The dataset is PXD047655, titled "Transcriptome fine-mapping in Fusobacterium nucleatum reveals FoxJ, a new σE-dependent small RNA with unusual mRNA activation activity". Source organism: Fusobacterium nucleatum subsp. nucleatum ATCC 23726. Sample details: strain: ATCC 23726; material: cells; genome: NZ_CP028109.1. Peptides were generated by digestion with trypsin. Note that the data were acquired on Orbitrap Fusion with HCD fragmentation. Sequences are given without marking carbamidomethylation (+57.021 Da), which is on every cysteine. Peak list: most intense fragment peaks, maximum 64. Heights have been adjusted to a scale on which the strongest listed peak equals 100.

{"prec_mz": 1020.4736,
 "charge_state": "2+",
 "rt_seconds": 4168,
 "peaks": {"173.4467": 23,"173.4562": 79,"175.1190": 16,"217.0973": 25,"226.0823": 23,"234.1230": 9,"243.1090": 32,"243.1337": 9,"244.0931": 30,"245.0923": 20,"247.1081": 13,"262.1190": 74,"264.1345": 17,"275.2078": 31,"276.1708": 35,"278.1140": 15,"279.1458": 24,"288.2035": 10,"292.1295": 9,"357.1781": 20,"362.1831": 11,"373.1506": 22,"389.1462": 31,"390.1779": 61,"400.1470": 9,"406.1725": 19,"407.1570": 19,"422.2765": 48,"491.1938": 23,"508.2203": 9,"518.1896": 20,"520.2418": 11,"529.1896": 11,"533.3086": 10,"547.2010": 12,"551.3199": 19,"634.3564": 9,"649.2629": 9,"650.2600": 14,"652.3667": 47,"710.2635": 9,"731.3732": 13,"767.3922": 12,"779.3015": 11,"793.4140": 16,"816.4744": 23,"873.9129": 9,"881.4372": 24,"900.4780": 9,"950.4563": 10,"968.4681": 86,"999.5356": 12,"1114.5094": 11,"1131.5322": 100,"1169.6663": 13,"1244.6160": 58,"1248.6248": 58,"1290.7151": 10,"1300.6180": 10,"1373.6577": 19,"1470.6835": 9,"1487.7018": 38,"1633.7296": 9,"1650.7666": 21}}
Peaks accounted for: 226.0823 internal NE-H2O; 234.1230 a2+; 243.1090 internal NQ; 243.1337 internal EL; 244.0931 internal NE; 245.0923 b2-NH3+; 262.1190 b2+; 264.1345 internal QY-CO; 275.2078 y2+; 276.1708 internal FK; 278.1140 internal YN; 292.1295 internal QY; 357.1781 internal NEL; 362.1831 a3+; 373.1506 b3-NH3+; 389.1462 internal YNE-H2O; 390.1779 b3+; 406.1725 internal NQY; 407.1570 internal YNE; 422.2765 y3+; 520.2418 internal YNEL; 533.3086 y4-H2O+; 551.3199 y4+; 634.3564 y5-H2O+; 650.2600 b5-NH3+; 652.3667 y5+; 767.3922 y6+; 779.3015 b6-NH3+; 881.4372 y7+; 950.4563 y8-H2O+; 968.4681 y8+; 1114.5094 y9-NH3+; 1131.5322 y9+; 1244.6160 y10+; 1373.6577 y11+; 1470.6835 y12-NH3+; 1487.7018 y12+; 1633.7296 y13-NH3+; 1650.7666 y13+
Suggested sequence: FNQYNELYSNDTEFKK
Estimated confidence: 99%
Theoretical neutral mass: 2038.9272 Da; Mass error: +2.7 ppm; Share of listed intensity explained: 69%; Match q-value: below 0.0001; Protein: Tetratricopeptide repeat protein (HMPREF0397_1026, D5RCU1); Position in protein: 426-441; Organism: Fusobacterium nucleatum; Order not shown by the fragments: F1-N2